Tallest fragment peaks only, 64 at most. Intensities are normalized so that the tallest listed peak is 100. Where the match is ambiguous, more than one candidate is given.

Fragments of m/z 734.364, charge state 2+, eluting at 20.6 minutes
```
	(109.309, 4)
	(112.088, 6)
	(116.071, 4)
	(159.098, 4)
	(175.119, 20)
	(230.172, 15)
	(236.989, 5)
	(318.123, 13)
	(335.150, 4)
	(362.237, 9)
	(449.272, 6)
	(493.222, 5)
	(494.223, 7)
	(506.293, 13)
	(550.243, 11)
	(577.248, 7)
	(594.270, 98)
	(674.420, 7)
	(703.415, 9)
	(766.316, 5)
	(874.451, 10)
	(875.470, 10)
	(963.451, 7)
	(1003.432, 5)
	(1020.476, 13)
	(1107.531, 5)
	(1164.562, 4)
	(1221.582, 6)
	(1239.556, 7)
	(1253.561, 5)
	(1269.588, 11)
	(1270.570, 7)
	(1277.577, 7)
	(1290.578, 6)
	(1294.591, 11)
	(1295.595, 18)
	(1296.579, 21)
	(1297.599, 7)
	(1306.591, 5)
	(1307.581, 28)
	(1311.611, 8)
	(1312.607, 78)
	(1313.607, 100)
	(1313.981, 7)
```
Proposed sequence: [TMTpro]-GSGPVGDTGTC[Carbamidomethyl]R (prob. 99%)
PTMs: a TMTpro tag on the N-terminus and carbamidomethylation on C11 | Backbone bonds with an ion: 8 of 11 | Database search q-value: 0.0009 | Protein match: Ubiquitin carboxyl-terminal hydrolase MINDY-2 (Mindy2, Q6PDI6) | Location: 110-121 | Species: Mus musculus | Precursor neutral mass: 1466.713 Da
Peak identities: R-NH3 immonium 112.09 | y1 175.12 | y2-NH3 318.12 | y2 335.15 | b1 362.24 | b2 449.27 | y4 493.22 | b3 506.29 | y5-NH3 577.25 | y5 594.27 | y7 766.32 | b7 874.45

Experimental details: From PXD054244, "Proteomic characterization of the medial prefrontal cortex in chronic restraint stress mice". Origin (species): Mus musculus. Sample conditions: material: medial prefrontal cortex. Proteins were proteolysed with trypsin. Instrument: Orbitrap Fusion Lumos.